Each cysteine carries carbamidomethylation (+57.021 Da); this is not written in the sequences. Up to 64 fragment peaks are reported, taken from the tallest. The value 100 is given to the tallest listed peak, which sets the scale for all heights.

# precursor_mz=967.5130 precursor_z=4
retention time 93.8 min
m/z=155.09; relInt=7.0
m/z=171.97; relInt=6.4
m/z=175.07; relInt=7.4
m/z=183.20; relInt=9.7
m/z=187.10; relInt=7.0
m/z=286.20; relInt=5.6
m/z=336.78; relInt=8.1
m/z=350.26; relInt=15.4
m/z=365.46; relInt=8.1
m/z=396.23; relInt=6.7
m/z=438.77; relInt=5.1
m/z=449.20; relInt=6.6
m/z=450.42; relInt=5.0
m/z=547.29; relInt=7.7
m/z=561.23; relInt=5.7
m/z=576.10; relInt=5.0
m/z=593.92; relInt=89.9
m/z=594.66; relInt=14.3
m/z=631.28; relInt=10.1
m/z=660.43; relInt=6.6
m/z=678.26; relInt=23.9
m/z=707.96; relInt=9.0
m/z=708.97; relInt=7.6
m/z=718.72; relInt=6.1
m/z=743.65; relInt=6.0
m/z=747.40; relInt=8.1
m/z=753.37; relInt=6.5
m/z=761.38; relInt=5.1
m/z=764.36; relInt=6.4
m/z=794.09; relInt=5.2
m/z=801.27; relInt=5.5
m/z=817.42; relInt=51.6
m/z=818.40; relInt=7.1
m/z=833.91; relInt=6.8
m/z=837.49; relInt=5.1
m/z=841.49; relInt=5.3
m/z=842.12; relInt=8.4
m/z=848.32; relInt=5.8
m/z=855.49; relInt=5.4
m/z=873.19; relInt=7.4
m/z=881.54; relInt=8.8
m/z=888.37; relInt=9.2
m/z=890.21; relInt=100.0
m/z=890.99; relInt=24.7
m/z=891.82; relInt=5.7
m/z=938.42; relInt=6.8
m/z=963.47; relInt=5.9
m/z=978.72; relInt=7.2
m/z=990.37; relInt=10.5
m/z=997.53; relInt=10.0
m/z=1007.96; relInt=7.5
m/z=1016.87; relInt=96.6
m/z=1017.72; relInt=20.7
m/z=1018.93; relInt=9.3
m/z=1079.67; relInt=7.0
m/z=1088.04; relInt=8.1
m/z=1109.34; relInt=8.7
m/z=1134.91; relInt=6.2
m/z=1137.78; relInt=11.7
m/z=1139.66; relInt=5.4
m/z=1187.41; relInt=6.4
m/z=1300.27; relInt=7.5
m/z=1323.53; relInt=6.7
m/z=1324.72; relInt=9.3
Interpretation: VHLVPSNNYDSPLGGVGEPGVPPVAPAIANAVFAATGRR
Confidence in the match: 90%
Modified residues: none | Monoisotopic mass: 3866.0228 Da | Mass error: +0.0 ppm | Matched intensity: 38% | Bonds covered: 13 of 38
Peak labels: 175.07 y1; 350.26 b3; 449.20 b4; 631.28 y6; 678.26 y21+++; 707.96 y14++; 743.65 y15++; 747.40 b7; 761.38 y7-NH3; 841.49 y17++; 881.54 y28+++; 890.21 y18++; 1016.87 y21++; 1139.66 b10; 1323.53 b12

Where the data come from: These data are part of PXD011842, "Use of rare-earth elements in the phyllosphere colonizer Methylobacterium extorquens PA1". The biological source of the sample is Methylorubrum extorquens PA1. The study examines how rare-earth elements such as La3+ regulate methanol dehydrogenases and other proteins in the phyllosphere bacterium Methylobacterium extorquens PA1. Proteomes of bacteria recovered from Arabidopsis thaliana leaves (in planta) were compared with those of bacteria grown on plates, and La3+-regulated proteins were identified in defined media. Sample details: strain: PA1; material: bacterial cells. Proteolysis was carried out with trypsin. Mass spectrometer: Orbitrap Fusion. Fragmentation method: HCD. Fragment m/z values are accurate only to about 0.5.